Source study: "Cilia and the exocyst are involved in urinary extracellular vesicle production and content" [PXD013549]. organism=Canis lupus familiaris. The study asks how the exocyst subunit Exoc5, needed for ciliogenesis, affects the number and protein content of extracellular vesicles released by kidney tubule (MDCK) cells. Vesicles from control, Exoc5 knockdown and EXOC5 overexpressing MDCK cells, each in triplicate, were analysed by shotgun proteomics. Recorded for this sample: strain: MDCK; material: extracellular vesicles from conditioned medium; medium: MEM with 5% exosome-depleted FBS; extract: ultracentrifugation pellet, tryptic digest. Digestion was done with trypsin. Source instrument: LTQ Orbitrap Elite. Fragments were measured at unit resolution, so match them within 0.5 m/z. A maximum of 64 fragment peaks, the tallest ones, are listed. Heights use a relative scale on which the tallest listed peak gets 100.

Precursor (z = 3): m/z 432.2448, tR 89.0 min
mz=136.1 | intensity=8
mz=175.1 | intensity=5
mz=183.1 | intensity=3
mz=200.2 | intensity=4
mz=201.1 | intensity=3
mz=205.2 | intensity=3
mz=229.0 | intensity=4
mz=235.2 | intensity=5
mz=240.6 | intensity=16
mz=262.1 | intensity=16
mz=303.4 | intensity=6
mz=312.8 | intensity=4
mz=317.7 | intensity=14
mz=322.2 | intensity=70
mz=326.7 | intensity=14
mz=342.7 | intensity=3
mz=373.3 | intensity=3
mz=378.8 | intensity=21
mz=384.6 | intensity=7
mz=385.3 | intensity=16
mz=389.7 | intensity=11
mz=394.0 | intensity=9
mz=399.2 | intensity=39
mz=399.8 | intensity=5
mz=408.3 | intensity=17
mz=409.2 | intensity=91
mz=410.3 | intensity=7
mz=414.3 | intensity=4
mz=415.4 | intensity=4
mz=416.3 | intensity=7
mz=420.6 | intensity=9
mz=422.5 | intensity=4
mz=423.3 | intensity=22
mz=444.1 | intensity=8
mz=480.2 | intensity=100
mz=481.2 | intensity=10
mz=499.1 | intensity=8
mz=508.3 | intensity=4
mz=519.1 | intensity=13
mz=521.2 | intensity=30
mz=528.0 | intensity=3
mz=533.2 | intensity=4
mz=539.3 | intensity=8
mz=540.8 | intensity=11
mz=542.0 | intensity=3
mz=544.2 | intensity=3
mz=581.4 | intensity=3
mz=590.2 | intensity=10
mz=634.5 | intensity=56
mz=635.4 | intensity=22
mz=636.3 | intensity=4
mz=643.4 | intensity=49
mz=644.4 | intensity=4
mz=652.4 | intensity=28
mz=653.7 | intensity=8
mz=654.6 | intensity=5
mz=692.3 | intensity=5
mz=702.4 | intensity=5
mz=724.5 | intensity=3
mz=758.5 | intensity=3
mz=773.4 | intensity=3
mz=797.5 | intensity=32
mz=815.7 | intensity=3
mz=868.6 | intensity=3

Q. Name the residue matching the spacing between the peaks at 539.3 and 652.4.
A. Taking the difference yields 113.1, in agreement with leucine or isoleucine (L/I), residue mass 113.1.

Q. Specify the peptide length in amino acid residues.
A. It contains 11 residues.

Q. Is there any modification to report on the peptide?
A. No, none to report.

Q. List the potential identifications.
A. EKPLALYAFSR (0.99)

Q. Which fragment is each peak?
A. immonium Y at 136.1, y1 at 175.1, y3++ at 205.2, y4++ at 240.6, y2 at 262.1, b6-H2O++ at 317.7, y5++ at 322.2, b6++ at 326.7, y6++ at 378.8, b7-H2O++ at 399.2, b7++ at 408.3, y3 at 409.2, y3 isotope at 410.3, y7++ at 414.3, b8++ at 444.1, y4 at 480.2, y4 isotope at 481.2, b5 at 539.3, y5 at 643.4, y5 isotope at 644.4, b6 at 652.4

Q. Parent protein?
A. aldehyde dehydrogenase [NAD(P)(+)] (ALDH3B1, A0A8I3N6Z5), residues 487 to 497; the same sequence is also encoded elsewhere (other genes: 1).

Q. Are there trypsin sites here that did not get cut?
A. Zero missed sites.

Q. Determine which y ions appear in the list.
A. y1, y2, y3, y4, y5, y6 and y7.